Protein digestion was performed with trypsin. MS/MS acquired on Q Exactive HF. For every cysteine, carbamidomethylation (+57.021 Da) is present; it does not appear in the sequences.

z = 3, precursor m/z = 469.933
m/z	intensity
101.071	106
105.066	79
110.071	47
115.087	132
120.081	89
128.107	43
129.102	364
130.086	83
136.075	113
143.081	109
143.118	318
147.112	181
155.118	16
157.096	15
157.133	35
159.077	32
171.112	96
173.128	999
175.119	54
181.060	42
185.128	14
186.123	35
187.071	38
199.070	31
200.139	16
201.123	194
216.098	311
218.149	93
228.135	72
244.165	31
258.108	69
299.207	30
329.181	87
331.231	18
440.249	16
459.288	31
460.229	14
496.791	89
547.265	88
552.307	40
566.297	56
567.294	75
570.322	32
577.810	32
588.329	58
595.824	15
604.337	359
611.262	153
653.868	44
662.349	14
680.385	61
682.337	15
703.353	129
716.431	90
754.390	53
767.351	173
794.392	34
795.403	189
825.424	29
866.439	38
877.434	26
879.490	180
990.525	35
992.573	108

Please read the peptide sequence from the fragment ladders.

For the precursor at m/z 469.933 in charge state 3+, the neutral mass is 1406.777 Da.

y ladder as read from the C-terminus, with water plus a proton (19.018) as the base:
y1 147.112: +128.094 = K
y2 218.149: +71.037 = A
y3 331.231: +113.082 = L/I
y4 459.288: +128.057 = Q
y5 588.329: +129.041 = E
y6 716.431: +128.102 = K
y7 879.490: +163.059 = Y
y8 992.573: +113.083 = L/I
MH+ exceeds the last y ion by 415.21, corresponding to an unassigned stretch

What the steps support is [415.21]LYKEQLAK; they leave the rest open. Mass does not tell L from I, so L stands for either.

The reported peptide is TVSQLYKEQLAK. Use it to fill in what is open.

TVSQ weighs 415.207, for the gap of 415.21.
The peptide's calculated mass is 1406.777 Da.

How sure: confident
Fragment ions: 147.112 (y1 +K) | 218.149 (y2 +A) | 331.231 (y3 +L) | 459.288 (y4 +Q) | 588.329 (y5 +E) | 716.431 (y6 +K) | 879.490 (y7 +Y) | 440.249 (y7²⁺) | 992.573 (y8 +L) | 496.791 (y8²⁺) | 604.337 (y10²⁺ +SQ) | 653.868 (y11²⁺ +V) | 201.123 (b2 +TV) | 595.824 (b10²⁺) | 129.102 (y1-H2O) | 130.086 (y1-NH3) | 200.139 (y2-H2O) | 570.322 (y5-H2O) | 552.307 (y9-NH3²⁺) | 173.128 (a2) | 157.133 (internal LA-CO) | 185.128 (internal LA) | 216.098 (internal SQ) | 258.108 (internal EQ) | 329.181 (internal SQL) | 101.071 (Q immonium) | 136.075 (Y immonium)